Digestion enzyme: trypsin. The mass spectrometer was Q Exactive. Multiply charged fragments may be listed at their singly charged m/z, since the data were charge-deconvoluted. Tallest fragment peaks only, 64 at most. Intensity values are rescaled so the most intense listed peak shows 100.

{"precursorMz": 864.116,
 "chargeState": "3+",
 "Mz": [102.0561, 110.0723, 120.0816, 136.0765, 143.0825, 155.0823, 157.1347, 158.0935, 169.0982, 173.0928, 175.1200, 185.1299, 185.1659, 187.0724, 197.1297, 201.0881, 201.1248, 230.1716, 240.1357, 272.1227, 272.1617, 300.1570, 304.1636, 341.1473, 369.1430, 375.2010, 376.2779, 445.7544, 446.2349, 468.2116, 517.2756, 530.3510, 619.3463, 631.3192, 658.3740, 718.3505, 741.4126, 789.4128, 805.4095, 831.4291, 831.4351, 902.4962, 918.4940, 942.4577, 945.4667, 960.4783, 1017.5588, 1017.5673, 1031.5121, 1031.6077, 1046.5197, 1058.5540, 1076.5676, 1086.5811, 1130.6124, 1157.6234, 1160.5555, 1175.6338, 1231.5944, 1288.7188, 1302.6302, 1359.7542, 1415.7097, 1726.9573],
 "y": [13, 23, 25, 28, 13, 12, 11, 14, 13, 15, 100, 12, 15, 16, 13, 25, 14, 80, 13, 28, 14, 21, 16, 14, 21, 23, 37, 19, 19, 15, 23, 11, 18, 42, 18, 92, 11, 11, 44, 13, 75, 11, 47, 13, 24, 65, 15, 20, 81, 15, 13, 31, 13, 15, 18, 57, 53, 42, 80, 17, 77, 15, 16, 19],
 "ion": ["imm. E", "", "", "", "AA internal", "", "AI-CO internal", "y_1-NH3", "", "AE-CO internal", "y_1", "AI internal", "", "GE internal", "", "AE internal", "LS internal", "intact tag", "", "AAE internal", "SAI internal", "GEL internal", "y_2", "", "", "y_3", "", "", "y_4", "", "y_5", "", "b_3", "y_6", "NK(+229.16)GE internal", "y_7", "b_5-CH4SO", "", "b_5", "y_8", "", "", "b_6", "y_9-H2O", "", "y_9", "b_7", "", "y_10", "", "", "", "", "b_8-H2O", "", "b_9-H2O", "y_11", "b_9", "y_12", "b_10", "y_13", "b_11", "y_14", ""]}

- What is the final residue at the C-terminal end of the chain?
  R = arginine.

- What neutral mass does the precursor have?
  (m/z − 1.00728) × 3 = 2589.326 Da.

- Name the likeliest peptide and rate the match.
  M(+15.99)NK(+229.16)GELVSAIAAEAELSNAAAER
Conf.: firm
Next best: none

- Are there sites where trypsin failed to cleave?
  1 left uncut: after K3.